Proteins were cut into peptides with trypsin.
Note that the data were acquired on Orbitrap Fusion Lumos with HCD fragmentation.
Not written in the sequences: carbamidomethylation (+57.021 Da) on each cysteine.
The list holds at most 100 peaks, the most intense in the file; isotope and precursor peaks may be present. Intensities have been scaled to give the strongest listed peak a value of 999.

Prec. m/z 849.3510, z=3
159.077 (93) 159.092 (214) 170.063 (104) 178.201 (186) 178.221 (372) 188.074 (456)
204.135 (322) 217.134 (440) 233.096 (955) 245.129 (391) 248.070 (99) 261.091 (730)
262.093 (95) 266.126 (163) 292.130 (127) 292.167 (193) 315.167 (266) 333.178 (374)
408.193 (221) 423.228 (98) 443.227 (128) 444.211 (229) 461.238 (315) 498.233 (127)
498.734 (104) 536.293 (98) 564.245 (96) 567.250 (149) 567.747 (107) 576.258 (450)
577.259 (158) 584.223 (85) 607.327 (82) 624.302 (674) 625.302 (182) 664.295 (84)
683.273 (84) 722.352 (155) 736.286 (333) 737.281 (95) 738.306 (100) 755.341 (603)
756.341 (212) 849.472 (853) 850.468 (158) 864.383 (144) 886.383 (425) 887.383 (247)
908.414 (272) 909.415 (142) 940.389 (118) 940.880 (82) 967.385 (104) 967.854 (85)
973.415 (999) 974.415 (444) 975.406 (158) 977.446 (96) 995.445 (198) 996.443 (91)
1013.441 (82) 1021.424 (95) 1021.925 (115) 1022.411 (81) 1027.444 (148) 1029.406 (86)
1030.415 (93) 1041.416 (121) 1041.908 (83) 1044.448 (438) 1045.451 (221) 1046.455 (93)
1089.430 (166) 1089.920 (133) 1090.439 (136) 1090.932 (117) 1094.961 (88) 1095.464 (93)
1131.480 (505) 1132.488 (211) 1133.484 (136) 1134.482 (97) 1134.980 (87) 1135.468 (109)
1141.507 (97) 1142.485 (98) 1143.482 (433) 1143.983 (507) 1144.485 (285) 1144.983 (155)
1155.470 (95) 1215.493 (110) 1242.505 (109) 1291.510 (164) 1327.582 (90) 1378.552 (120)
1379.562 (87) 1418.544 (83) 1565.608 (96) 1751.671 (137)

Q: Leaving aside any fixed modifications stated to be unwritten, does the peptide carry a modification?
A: No modifications to list.

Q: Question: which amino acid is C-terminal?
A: The residue is lysine (K).

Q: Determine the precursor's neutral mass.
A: The m/z less the proton mass (1.00728), all multiplied by 3, is 2545.031 Da.

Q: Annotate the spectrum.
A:
y2 +GK: 204.135
y3 +E: 333.178
y4 +Q: 461.238
y5 +Y: 624.302
y6 +M: 755.341
y7 +M: 886.383
y8 +S: 973.415
y9 +A: 1044.448
y10 +S: 1131.480
y11 +C: 1291.510
y12 +S: 1378.552
y18^2+: 1021.424
y19^2+ +F: 1094.961
y20^2+ +P: 1143.482
b2 +ME: 261.091
y3-H2O: 315.167
y4-H2O: 443.227
y4-NH3: 444.211
y6-NH3: 738.306
a2: 233.096
internal-SA: 159.077
internal-PF-CO: 217.134
internal-PF: 245.129
internal-SC: 248.070
internal-YQ: 292.130
internal-YK: 292.167
internal-PFY: 408.193
internal-PFYKA: 607.327
internal-PFYKAD: 722.352
b2 iso1: 262.093
y5 iso1: 625.302
y6 iso1: 756.341
y7 iso1: 887.383
y8 iso1: 974.415
y18^2+ iso1: 1021.925
y9 iso1: 1045.451
y9 iso2: 1046.455
y19^2+ iso1: 1095.464
y10 iso1: 1132.488
y10 iso2: 1133.484
y10 iso3: 1134.482
y20^2+ iso1: 1143.983
y20^2+ iso2: 1144.485
y20^2+ iso3: 1144.983
y12 iso1: 1379.562

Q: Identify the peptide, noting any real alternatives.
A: MEPFYKADGESCSASMMYQEGK
Posterior probability: 0.99

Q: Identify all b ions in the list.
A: b2.